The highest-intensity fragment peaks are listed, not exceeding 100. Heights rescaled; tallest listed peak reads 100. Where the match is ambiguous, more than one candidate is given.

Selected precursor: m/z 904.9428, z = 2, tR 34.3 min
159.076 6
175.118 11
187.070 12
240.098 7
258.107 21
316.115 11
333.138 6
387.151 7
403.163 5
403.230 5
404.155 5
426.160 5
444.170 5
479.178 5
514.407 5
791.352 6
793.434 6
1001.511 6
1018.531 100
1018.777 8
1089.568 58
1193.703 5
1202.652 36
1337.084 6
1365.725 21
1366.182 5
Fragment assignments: {"y1": 175.12, "y3": 403.23, "y6": 793.43, "y8": 1018.53, "y9": 1089.57, "y10": 1202.65, "y11": 1365.73, "b2": 187.07, "b3": 316.12, "b4": 444.17, "b7": 791.35, "y8-NH3": 1001.51, "b4-H2O": 426.16, "a2": 159.08, "EQ-H2O internal": 240.10, "EQ internal": 258.11, "EEQ internal": 387.15}
Candidate: GEEQYLAPQYLNIDR (0.99)
Modifications: none | Precursor error: -1.7 ppm | Explained intensity: 87% | Bonds covered: 9 of 14 | Measured neutral mass: 1807.871 Da | Order not shown by the fragments: G1-E2, P8-Q9, Y10-N12, I13-D14

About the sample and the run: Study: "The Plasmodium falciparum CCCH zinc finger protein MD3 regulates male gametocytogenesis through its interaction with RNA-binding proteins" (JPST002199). The study asks how the CCCH zinc finger protein MD3 controls male gametocyte development in Plasmodium falciparum. Proximity labelling (BioID) of MD3 in gametocytes, followed by mass spectrometry of the biotinylated proteins, was used to map its interaction network. Conditions of this sample: organism: Plasmodium falciparum. The protease used was trypsin. Tandem mass spectra were obtained by HCD.